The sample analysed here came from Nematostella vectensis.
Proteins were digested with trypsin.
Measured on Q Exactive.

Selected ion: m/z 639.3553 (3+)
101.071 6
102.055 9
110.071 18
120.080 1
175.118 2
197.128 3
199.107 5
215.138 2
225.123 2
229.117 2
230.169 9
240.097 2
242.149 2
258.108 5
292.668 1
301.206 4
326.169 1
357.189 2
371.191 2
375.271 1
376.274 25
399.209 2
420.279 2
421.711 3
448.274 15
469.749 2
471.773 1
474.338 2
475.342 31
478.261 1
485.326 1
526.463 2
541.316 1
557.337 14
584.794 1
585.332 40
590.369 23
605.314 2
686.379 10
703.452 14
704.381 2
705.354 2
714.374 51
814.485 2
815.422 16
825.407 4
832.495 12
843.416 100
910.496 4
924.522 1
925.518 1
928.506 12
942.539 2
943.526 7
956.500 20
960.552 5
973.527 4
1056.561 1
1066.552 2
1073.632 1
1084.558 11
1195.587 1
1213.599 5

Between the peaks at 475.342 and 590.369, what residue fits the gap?
They sit 115.027 apart, and that matches aspartate (D) (residue mass 115.027).

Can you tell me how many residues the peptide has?
It contains 12 residues.

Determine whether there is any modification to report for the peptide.
Yes, it has a TMT 6/10/11-plex tag on the N-terminus and a TMT 6/10/11-plex tag on K12.

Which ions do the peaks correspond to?
376.274 -> y1 +K(+229.16), 475.342 -> y2 +V, 590.369 -> y3 +D, 703.452 -> y4 +L, 832.495 -> y5 +E, 960.552 -> y6 +Q, 1073.632 -> y7 +I, 301.206 -> b1 +(+229.16)-A, 448.274 -> b2 +F, 585.332 -> b3 +H, 714.374 -> b4 +E, 843.416 -> b5 +E, 956.500 -> b6 +I, 1084.558 -> b7 +Q, 1213.599 -> b8 +E, 814.485 -> y5-H2O, 942.539 -> y6-H2O, 943.526 -> y6-NH3, 471.773 -> y6-H2O++, 825.407 -> b5-H2O, 469.749 -> b6-H2O++, 1066.552 -> b7-H2O, 1195.587 -> b8-H2O, 420.279 -> a2, 557.337 -> a3, 686.379 -> a4, 815.422 -> a5, 928.506 -> a6, 1056.561 -> a7, 229.117 -> int. LD, 240.097 -> int. QE-H2O, 242.149 -> int. IQ, 258.108 -> int. QE, 371.191 -> int. EIQ, 101.071 -> immonium Q, 102.055 -> immonium E, 110.071 -> immonium H, 120.080 -> immonium F, 230.169 -> whole tag

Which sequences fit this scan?
1) (+229.16)-AFHEEIQELDVK(+229.16) - 99%

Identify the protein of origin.
TNF receptor-associated factor 4 (NEMVEDRAFT_v1g217424, A7STV5), residues 97 to 108.

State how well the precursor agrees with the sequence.
Calculated m/z 639.3558 implies an error of -0.8 ppm.

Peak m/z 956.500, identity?
Peak at m/z 956.500, assigned b6: the first 6 residues (AFHEEI), charge 1+.

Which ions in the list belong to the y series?
y1, y2, y3, y4, y5, y6 and y7.